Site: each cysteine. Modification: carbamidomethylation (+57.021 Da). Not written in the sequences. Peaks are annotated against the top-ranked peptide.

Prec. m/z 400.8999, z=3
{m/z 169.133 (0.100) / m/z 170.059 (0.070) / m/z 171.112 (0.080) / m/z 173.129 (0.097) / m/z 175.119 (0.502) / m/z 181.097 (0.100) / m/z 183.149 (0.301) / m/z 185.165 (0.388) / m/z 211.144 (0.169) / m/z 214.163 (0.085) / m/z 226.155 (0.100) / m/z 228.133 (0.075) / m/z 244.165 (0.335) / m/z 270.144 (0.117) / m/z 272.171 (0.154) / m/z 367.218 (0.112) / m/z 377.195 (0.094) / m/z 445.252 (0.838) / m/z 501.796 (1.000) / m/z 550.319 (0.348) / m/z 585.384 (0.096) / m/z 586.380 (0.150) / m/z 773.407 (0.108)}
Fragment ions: y1 175.119, y2 272.171, y7++ 445.252, y8++ 501.796, y9++ 550.319, y9+++ 367.218, b7 773.407, b2-H2O 181.097, a2 171.112, internal-PL-CO 183.149, internal-PL 211.144, internal-VQ 228.133
Peptide matches: {"TPLVQFSRPR": 0.99}
Explained intensity: 70%
Protein's organism: Pseudomonas aeruginosa
Measured neutral mass: 1199.678 Da

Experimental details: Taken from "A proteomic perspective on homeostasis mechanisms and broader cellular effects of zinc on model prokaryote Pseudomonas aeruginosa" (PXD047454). Sample origin: Pseudomonas aeruginosa PAO1. Sample details: material: cells; medium: M9 minimal medium; time: 16 h (mid-log phase). The sample was digested using trypsin. The instrument in this experiment was Q Exactive.